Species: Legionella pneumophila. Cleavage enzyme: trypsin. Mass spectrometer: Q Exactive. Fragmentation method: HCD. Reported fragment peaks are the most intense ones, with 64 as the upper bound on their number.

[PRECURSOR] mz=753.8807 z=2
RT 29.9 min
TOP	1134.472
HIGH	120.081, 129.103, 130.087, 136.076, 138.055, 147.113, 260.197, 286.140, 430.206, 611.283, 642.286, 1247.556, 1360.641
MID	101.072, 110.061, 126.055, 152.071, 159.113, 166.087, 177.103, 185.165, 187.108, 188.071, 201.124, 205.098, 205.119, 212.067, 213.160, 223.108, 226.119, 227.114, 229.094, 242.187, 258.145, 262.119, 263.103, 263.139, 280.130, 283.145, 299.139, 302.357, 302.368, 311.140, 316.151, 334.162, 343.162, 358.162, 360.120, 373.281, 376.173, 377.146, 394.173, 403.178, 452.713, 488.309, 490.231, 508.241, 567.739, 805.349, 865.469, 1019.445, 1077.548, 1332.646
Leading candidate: SRGEPDYVDDILK
ID confidence: 99%
Formula: C65H103N17O24
Calculated mass: 1505.7362 Da
Error: +7.1 ppm
Cleavages seen: 8 of 12
Neutral mass: 1505.747 Da
Order not fixed by the main ion series: S1-E4, P5-D6
Fragment ions:
y1-H2O	129.103
y1-NH3	130.087
imm(Y)	136.076
y1	147.113
b2-NH3	227.114
y2-H2O	242.187
y2	260.197
int. YV	263.139
y3	373.281
b7-H2O 2+	394.173
b7 2+	403.178
b4	430.206
b8 2+	452.713
y4	488.309
b10 2+	567.739
b6	642.286
b7	805.349
y7	865.469
b9	1019.445
y9	1077.548
b10	1134.472
b11	1247.556
a12	1332.646
b12	1360.641